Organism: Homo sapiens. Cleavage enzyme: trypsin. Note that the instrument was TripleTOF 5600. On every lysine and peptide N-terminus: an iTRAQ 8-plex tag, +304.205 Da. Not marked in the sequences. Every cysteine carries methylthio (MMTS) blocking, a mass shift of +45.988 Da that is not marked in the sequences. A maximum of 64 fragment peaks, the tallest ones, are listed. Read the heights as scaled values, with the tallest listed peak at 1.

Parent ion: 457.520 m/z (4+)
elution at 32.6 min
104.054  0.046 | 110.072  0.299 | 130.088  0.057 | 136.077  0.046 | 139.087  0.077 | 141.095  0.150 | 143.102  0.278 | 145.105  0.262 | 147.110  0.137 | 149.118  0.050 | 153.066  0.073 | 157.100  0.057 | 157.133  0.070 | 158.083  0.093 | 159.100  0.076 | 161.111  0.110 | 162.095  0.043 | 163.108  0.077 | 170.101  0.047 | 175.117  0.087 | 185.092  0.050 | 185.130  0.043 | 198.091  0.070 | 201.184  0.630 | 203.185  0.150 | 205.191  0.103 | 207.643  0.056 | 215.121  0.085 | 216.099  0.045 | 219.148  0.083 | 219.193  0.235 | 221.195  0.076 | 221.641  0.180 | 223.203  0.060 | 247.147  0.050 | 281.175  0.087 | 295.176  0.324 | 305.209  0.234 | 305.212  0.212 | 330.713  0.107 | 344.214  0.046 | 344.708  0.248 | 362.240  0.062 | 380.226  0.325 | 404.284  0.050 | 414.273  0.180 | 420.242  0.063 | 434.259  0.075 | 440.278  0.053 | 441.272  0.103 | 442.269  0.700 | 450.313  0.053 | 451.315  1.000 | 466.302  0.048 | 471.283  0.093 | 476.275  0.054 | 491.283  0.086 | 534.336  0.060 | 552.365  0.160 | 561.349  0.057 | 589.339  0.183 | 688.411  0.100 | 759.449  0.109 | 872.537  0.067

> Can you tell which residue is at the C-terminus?
Lysine, i.e. K.

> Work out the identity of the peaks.
H immonium = 110.072; internal-AL-CO = 157.133; internal-AL = 185.130; internal-TN = 216.099; internal-FV-CO = 219.148; b(1)++ = 221.641; internal-FV = 247.147; b(2)++ = 295.176; cleaved tag = 305.212; b(3)++ = 344.708; b(4)++ = 380.226; a(1) = 414.273; b(1) = 442.269; y(1) = 451.315; b(6)-H2O++ = 471.283; y(2) = 552.365; a(2) = 561.349; b(2) = 589.339; b(3) = 688.411; b(4) = 759.449; b(5) = 872.537

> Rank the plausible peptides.
HFVALSTNTTK (prob. 99%)

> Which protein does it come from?
Glucose-6-phosphate isomerase (GPI, P06744), residues 242 to 252.

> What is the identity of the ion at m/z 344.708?
m/z: 344.708 | Ion: b(3)++ | Description: the first 3 residues (HFV), charge 2+